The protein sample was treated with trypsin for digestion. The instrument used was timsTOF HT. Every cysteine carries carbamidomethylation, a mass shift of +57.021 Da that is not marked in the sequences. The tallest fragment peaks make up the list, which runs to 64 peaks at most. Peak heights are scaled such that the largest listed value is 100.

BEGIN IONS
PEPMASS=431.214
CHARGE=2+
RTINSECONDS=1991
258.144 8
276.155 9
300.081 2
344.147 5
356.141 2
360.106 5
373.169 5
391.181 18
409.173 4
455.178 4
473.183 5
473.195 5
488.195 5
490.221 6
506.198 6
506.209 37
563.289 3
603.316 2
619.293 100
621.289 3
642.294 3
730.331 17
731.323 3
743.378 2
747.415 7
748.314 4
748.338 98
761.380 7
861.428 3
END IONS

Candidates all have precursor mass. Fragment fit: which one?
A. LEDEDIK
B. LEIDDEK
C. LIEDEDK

B, i.e. LEIDDEK.

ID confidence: confident
Fragment assignments: {"y2": 276.155, "y3": 391.181, "y4": 506.209, "y5": 619.293, "y6": 748.338, "y2-H2O": 258.144, "y3-H2O": 373.169, "y4-H2O": 488.195, "y6-H2O": 730.331, "internal-IDD": 344.147, "internal-DDE": 360.106}